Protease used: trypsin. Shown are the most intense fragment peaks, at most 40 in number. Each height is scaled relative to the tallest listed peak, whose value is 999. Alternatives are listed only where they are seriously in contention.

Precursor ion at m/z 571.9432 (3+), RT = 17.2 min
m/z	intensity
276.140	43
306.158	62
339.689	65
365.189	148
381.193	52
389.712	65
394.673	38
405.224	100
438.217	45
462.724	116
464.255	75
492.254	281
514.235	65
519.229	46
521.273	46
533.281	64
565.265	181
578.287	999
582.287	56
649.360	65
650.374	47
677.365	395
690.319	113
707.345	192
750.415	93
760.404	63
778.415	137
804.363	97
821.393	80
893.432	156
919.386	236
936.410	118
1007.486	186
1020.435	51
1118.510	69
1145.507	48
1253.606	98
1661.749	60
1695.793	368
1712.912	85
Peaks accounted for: 276.140 -> b3-H2O; 306.158 -> y2; 365.189 -> b4; 381.193 -> b8-NH3²⁺; 389.712 -> b8²⁺; 405.224 -> y3; 438.217 -> b9-H2O²⁺; 464.255 -> b5; 492.254 -> y4; 519.229 -> y9²⁺; 677.365 -> b7; 690.319 -> y6-NH3; 707.345 -> y6; 750.415 -> a8; 760.404 -> b8-H2O; 778.415 -> b8; 804.363 -> y7-NH3; 821.393 -> y7; 893.432 -> b9; 919.386 -> y8-NH3; 936.410 -> y8; 1007.486 -> b10; 1020.435 -> y9-NH3; 1118.510 -> b11-NH3
Call: GVHAVNVTDNQSSVMR, 99%
PTMs: none
Calculated mass: 1712.8264 Da
Error: -10.9 ppm
Bond coverage: 9 of 15
Neutral mass: 1712.808 Da